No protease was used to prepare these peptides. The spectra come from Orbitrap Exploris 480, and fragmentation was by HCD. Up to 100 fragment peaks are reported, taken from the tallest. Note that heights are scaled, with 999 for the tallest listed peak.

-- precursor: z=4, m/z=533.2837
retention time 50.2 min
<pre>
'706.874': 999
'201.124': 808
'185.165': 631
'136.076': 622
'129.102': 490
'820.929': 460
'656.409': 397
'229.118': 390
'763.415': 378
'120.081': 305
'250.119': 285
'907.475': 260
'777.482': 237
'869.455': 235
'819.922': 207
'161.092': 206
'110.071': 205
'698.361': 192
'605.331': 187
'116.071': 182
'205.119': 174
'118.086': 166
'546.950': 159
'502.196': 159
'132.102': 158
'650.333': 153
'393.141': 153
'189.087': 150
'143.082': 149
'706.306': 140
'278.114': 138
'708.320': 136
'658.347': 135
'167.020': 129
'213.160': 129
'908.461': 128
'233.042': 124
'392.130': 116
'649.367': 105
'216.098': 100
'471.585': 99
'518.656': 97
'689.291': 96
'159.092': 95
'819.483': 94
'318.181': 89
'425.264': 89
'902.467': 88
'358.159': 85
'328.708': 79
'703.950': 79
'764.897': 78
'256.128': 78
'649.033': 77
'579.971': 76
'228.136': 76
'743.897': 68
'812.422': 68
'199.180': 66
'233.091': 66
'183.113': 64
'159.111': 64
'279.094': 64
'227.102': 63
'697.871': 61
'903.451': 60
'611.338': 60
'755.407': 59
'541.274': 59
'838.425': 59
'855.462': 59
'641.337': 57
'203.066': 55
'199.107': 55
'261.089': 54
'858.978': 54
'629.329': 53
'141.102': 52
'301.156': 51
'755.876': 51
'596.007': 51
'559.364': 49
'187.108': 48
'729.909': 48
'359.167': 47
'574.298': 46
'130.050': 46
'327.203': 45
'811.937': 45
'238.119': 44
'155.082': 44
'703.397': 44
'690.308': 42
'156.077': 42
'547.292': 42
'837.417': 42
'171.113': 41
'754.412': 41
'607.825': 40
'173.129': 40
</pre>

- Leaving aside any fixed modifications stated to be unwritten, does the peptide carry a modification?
  None to report.

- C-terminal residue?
  Leucine or isoleucine [L/I].

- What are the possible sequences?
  {"VINYDLPTNRENYIHRI": "99%"}

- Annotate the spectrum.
  110.071 is imm(H) | 132.102 is y_1 | 136.076 is imm(Y) | 185.165 is a_2 | 213.160 is b_2 | 327.203 is b_3 | 393.141 is NYD internal | 425.264 is y_3 | 471.585 is y_11(3+) | 607.825 is y_9(2+) | 697.871 is y_11-H2O(2+) | 698.361 is y_11-NH3(2+) | 706.874 is y_11(2+) | 754.412 is y_12-H2O(2+) | 763.415 is y_12(2+) | 812.422 is y_13-NH3(2+) | 820.929 is y_13(2+) | 902.467 is y_14(2+)